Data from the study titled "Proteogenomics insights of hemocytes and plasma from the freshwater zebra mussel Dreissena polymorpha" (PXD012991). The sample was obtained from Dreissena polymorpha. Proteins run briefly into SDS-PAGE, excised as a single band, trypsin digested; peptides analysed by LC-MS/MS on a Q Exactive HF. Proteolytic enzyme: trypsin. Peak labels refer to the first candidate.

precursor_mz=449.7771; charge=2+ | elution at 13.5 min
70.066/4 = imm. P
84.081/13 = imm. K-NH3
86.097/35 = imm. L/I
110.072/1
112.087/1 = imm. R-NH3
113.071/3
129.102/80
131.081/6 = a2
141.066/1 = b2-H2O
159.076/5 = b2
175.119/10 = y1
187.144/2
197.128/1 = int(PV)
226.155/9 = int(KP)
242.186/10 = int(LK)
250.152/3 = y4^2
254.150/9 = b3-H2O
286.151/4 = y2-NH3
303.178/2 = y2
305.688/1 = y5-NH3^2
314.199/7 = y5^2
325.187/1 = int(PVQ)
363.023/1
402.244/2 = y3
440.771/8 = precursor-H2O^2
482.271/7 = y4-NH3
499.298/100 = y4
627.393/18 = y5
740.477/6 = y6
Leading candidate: GTLKPVQR
Assignment confidence: confident
Theoretical neutral mass: 897.5396 Da
Share of listed intensity explained: 75%
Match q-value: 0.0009
Protein: Uncharacterized protein (DPMN_156142, A0A9D4FP92)
Precursor neutral mass: 897.540 Da
Order not shown by the fragments: G1-T2